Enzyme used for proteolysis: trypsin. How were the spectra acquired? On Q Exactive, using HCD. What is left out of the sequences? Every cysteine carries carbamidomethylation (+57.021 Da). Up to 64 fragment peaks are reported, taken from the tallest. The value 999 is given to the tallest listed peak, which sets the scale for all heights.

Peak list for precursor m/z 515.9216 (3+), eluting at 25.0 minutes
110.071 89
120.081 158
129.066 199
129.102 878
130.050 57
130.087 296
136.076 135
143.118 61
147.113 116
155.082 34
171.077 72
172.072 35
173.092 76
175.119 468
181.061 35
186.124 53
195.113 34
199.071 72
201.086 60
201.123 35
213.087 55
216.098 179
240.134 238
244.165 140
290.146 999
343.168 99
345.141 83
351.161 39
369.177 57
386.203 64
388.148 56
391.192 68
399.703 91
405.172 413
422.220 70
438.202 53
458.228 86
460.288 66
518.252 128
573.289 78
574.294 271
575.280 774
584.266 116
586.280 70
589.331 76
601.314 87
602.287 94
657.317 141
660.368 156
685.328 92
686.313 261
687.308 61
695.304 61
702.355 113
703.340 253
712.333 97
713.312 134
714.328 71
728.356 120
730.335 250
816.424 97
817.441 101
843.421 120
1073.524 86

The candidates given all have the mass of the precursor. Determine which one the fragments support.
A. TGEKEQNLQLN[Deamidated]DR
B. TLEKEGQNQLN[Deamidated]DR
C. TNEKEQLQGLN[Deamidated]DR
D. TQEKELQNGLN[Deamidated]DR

Choice C, TNEKEQLQGLN[Deamidated]DR. Matched fragment ions of the b and y series: 5 for A, 6 for B, 15 for C and 6 for D.

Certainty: firm
Explained peaks:
175.119,y1
290.146,y2
405.172,y3
518.252,y4
575.280,y5
703.340,y6
816.424,y7
1073.524,y9
601.314,y10^2
216.098,b2
345.141,b3
602.287,b5
730.335,b6
843.421,b7
422.220,b7^2
388.148,y3-17
685.328,y6-18
343.168,y6-18^2
657.317,y11-17^2
199.071,b2-17
584.266,b5-18
712.333,b6-18
713.312,b6-17
386.203,int(KEQ)